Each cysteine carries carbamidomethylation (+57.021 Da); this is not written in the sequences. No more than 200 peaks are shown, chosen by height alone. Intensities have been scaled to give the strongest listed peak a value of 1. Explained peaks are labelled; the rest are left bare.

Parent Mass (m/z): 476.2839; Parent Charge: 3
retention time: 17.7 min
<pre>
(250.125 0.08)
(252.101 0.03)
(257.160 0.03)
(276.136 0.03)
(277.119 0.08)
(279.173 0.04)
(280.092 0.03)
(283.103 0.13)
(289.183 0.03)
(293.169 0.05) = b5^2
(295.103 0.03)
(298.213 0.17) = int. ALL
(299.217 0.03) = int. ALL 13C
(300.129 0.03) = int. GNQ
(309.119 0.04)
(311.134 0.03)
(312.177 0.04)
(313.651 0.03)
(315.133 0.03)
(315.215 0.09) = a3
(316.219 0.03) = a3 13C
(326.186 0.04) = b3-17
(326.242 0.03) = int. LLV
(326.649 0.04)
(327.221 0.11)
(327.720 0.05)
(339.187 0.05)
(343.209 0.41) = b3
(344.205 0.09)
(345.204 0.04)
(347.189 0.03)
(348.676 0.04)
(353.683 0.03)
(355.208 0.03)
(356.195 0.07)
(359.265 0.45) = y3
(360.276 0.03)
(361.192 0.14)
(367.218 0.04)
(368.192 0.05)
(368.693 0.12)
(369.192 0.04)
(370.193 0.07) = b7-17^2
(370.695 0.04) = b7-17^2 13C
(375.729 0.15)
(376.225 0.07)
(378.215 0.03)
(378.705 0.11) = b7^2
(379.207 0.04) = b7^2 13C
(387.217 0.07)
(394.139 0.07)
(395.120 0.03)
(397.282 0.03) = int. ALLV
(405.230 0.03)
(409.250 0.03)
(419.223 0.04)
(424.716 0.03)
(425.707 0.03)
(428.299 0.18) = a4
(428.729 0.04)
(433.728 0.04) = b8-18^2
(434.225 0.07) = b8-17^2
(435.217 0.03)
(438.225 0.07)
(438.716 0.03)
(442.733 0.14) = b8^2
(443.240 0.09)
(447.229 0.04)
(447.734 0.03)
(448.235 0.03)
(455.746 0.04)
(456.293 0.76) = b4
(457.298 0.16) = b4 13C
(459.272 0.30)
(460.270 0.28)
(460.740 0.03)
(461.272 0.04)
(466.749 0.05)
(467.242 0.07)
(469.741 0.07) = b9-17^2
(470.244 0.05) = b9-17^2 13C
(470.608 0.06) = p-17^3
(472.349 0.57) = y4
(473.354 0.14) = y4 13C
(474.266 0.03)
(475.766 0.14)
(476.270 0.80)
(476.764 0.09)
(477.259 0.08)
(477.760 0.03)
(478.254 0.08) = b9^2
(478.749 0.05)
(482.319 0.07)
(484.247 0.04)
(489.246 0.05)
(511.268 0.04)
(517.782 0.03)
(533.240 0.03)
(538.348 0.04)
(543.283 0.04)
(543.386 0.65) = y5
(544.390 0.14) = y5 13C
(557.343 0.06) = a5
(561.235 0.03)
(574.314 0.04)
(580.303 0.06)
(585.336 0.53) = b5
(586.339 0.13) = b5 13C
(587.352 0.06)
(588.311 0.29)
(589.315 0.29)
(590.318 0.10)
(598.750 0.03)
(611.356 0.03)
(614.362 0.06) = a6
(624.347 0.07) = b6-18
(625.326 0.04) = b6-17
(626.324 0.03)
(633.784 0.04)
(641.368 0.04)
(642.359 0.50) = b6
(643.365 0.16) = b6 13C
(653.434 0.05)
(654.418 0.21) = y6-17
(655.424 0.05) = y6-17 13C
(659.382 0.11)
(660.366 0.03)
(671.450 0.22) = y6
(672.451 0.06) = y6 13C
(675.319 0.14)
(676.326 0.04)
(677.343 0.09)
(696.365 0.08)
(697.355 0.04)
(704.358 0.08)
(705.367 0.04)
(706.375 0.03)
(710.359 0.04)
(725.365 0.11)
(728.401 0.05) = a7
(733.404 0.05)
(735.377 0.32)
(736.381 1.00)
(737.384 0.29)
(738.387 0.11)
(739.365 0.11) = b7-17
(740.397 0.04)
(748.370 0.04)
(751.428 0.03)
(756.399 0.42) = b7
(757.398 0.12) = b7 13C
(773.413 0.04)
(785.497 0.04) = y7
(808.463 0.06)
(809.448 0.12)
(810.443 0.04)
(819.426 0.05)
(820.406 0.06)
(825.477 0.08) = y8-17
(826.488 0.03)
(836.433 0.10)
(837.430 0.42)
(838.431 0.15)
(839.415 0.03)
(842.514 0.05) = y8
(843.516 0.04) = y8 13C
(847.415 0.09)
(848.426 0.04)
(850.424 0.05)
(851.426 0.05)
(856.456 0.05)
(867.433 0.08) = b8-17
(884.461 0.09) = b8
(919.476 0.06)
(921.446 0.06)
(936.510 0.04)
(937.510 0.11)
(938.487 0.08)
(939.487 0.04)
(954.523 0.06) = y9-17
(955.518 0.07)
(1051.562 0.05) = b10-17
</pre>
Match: SRVIEGNQALLVK (99%)
Formula: C62H111N19O19
Theoretical neutral mass: 1425.8304 Da
Mass error: -0.3 ppm
Bonds covered: 8 of 12
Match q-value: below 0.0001
From protein: Rhs element Vgr family protein (MXAN_4800, Q1D312)
Species: Myxococcus xanthus
Likely co-fragmented peptide: LTFEGQVR (2+), giving 459.272 y4, 588.311 y5, 676.326 b6, 735.377 y6

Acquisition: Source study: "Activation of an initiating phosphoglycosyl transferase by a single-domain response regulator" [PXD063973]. Sample source (organism): Myxococcus xanthus DK 1622. Sample conditions: strain: DK1622 background; material: cells. Proteins were proteolysed with trypsin. Tandem mass spectra were obtained on Orbitrap Exploris 480 by means of HCD fragmentation.